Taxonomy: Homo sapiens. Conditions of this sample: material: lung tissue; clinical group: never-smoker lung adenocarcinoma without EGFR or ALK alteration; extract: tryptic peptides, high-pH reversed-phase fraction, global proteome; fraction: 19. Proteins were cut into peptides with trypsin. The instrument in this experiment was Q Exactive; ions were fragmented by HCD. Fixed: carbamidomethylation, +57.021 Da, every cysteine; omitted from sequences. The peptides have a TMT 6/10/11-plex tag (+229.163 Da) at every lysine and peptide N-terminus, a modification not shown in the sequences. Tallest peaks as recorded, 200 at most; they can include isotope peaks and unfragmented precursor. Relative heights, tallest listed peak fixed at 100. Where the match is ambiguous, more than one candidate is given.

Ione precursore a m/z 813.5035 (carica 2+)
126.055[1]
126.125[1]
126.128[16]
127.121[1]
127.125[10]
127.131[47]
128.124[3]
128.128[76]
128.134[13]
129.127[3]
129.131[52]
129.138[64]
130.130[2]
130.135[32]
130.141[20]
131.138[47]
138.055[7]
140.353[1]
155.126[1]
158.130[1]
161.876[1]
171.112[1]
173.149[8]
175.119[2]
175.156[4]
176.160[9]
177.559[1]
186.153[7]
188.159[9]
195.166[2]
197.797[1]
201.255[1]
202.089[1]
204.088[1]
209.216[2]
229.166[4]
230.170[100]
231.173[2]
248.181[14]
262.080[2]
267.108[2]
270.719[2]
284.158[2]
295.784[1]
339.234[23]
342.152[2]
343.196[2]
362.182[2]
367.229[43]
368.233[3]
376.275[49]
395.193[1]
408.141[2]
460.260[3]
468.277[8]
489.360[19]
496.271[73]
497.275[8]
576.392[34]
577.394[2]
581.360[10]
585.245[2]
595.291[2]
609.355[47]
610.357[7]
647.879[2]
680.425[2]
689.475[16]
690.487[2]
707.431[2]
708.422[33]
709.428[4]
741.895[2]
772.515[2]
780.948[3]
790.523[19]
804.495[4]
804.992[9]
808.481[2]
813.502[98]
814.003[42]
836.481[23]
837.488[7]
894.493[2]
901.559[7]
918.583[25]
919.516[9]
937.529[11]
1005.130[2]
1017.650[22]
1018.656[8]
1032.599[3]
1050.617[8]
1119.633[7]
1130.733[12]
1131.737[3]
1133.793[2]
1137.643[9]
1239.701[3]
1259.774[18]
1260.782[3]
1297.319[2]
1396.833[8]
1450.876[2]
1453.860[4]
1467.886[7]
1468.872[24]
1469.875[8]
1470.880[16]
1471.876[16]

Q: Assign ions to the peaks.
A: 376.275: y_1, 489.360: y_2, 576.392: y_3, 689.475: y_4, 790.523: y_5, 918.583: y_6, 1017.650: y_7, 1130.733: y_8, 1259.774: y_9, 367.229: b_1, 496.271: b_2, 609.355: b_3, 708.422: b_4, 836.481: b_5, 937.529: b_6, 1050.617: b_7, 1137.643: b_8, 772.515: y_5-18, 901.559: y_6-17, 919.516: b_6-18, 460.260: b_6-18(2+), 1032.599: b_7-18, 1119.633: b_8-18, 339.234: a_1, 468.277: a_2, 581.360: a_3, 680.425: a_4, 808.481: a_5, 804.495: prec-18(2+), 804.992: prec-17(2+), 813.502: prec(2+), 343.196: QTL internal, 230.170: whole tag, 126.125: tag reporter, 126.128: tag reporter, 127.121: tag reporter, 127.125: tag reporter, 127.131: tag reporter, 128.124: tag reporter, 128.128: tag reporter, 128.134: tag reporter, 129.127: tag reporter, 129.131: tag reporter, 129.138: tag reporter, 130.130: tag reporter, 130.135: tag reporter, 130.141: tag reporter, 131.138: tag reporter, 231.173: whole tag 13C, 368.233: b_1 13C, 497.275: b_2 13C, 577.394: y_3 13C, 610.357: b_3 13C, 709.428: b_4 13C, 814.003: prec(2+) 13C, 837.488: b_5 13C, 1018.656: y_7 13C, 1131.737: y_8 13C, 1260.782: y_9 13C

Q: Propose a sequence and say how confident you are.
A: HEIVQTLSLK
ID confidence: 99%